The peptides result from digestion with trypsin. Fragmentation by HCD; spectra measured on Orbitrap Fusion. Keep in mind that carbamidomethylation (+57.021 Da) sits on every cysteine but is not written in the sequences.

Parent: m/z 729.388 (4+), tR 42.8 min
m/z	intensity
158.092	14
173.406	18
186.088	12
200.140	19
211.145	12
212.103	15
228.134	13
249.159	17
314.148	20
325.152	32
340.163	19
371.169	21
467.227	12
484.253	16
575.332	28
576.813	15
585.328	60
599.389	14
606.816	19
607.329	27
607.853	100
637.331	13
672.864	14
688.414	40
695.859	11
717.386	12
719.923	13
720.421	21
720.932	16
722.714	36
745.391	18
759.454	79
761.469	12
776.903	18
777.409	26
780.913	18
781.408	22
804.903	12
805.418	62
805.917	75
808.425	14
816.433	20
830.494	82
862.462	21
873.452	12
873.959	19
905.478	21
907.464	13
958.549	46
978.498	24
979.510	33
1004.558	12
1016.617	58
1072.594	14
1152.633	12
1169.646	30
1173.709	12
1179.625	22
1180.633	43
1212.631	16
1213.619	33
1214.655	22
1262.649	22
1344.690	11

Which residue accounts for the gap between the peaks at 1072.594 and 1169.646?
The difference is 97.052, which corresponds to proline (P), residue mass 97.053.

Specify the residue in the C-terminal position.
Arginine, symbol R.

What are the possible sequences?
  NAQGIGISN[Deamidated]GGHALVVAANPNQAAITLWR	strong, 85%

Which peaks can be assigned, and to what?
158.092 (a2) | 186.088 (b2) | 228.134 (int GIG) | 314.148 (b3) | 340.163 (int PNQ) | 371.169 (b4) | 467.227 (b5-NH3) | 484.253 (b5) | 575.332 (y4) | 576.813 (y10-NH3++) | 585.328 (y10++) | 637.331 (b7-NH3) | 688.414 (y5) | 695.859 (b15++) | 745.391 (b16++) | 759.454 (y6) | 780.913 (b17++) | 781.408 (b17++ isotope) | 816.433 (b18++) | 830.494 (y7) | 873.452 (b19++) | 873.959 (b19++ isotope) | 958.549 (y8) | 1072.594 (y9) | 1169.646 (y10) | 1212.631 (b26-NH3++)

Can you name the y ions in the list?
y4, y5, y6, y7, y8, y9 and y10.

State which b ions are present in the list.
b2, b3, b4, b5, b15, b16, b17, b18 and b19.

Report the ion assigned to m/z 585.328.
m/z 585.328 corresponds to y10++, i.e. the last 10 residues (PNQAAITLWR), charge 2+.